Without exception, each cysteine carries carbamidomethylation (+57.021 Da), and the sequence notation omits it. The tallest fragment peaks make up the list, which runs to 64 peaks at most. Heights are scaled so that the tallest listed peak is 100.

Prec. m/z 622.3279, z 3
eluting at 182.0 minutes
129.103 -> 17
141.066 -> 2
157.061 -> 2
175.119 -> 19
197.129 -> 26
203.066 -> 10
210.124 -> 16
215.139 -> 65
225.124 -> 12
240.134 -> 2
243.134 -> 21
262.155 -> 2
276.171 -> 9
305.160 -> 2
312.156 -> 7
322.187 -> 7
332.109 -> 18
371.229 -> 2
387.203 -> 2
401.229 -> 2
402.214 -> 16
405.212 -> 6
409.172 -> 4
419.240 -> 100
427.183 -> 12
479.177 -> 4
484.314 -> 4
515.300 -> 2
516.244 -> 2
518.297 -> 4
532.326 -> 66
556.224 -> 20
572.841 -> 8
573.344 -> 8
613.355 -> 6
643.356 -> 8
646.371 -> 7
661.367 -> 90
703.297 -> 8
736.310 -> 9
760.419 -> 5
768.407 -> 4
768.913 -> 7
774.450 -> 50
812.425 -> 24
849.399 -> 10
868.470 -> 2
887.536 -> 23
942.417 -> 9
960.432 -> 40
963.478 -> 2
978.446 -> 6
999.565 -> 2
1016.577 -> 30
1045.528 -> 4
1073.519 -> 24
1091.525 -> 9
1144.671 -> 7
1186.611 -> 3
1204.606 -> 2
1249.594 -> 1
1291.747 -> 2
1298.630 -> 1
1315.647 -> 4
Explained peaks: 175.119 (y1), 322.187 (y2), 419.240 (y3), 210.124 (y3^2), 532.326 (y4), 661.367 (y5), 774.450 (y6), 887.536 (y7), 1016.577 (y8), 1144.671 (y9), 572.841 (y9^2), 1291.747 (y10), 646.371 (y10^2), 768.407 (y12^2), 868.470 (y14^2), 243.134 (b2), 849.399 (b7), 978.446 (b8), 1091.525 (b9), 1204.606 (b10), 305.160 (y2-17), 401.229 (y3-18), 402.214 (y3-17), 515.300 (y4-17), 643.356 (y5-18), 225.124 (b2-18), 312.156 (b3-18), 427.183 (b4-18), 556.224 (b5-18), 703.297 (b6-18), 960.432 (b8-18), 1073.519 (b9-18), 1186.611 (b10-18), 1315.647 (b11-18), 215.139 (a2), 203.066 (int SD), 276.171 (int FK), 332.109 (int SDE), 371.229 (int KEL), 387.203 (int EFK-18), 405.212 (int EFK), 479.177 (int SDEF), 484.314 (int KELL), 518.297 (int FKEL), 573.344 (y9^2 M+1), 768.913 (y12^2 M+1)
Putative IDs:
* ELSDEFKELLELPFR	0.99
Modified residues: none; Elemental formula: C86H133N19O27; Monoisotopic mass: 1863.9618 Da; Precursor error: +0.0 ppm; Intensity explained: 87%; Source protein: Vitellogenin-5 (vit-5, P06125); Residues: 98-112; Protein's organism: Caenorhabditis elegans; Measured neutral mass: 1863.962 Da

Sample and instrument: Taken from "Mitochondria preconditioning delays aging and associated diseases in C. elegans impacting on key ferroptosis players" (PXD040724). The specimen is from Caenorhabditis elegans. Experimental condition: material: whole worms; extract: tryptic digest of worm lysate. Proteins were digested with trypsin. The mass spectrometer used for acquisition was Q Exactive.